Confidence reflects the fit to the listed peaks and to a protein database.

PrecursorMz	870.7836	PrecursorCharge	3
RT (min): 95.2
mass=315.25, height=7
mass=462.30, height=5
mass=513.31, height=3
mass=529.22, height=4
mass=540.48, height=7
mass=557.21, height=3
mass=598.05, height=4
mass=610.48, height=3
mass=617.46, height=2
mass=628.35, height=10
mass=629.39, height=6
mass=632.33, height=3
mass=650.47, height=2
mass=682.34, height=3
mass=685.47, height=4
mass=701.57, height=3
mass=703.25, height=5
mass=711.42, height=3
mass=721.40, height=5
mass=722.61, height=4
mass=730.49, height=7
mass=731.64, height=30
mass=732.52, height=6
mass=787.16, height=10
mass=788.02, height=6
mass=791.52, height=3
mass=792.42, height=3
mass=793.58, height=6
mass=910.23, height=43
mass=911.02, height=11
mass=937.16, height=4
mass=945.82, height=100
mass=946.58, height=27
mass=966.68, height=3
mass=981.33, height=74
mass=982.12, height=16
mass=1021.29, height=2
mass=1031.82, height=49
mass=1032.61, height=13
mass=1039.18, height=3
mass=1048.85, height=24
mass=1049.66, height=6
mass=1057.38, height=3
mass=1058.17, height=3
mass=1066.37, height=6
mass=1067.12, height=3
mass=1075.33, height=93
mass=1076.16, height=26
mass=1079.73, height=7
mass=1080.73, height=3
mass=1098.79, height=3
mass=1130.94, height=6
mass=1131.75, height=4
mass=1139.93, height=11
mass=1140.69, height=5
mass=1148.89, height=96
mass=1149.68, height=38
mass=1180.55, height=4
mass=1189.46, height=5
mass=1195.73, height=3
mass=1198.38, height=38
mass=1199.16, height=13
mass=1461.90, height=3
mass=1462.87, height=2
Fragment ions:
m/z 315.25: b3
m/z 462.30: b4
m/z 540.48: y9 2+
m/z 598.05: y10 2+
m/z 617.46: y5
m/z 632.33: b6-H2O
m/z 721.40: b7
m/z 730.49: y6
m/z 731.64: y13 2+
m/z 792.42: b8
m/z 910.23: y16 2+
m/z 945.82: y17 2+
m/z 966.68: y8
m/z 981.33: y18 2+
m/z 1031.82: y19 2+
m/z 1075.33: y20 2+
m/z 1079.73: y9
m/z 1080.73: y9 13C
m/z 1139.93: y21-H2O 2+
m/z 1148.89: y21 2+
m/z 1198.38: y22 2+
m/z 1461.90: y13
m/z 1462.87: y13 13C
Shortlist:
- SQVFSTAADNQPAVDIHVLQGERK, confident
PTMs: none; Explained intensity: 66%; Protein: Chaperone protein DnaK (dnaK, Q6MNF8); Taxon: Bdellovibrio bacteriovorus

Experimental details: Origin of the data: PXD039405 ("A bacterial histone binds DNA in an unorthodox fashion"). Recorded for this sample: organism: Bdellovibrio bacteriovorus; material: cells; extract: sucrose gradient top fraction (soluble cytosolic proteins); method: LTQ Orbitrap Velos, CID, 120 min stepped gradient. Enzymatic digestion was performed using trypsin. The experiment used CID for fragmentation. MS2 resolution: low (0.5 m/z tolerance).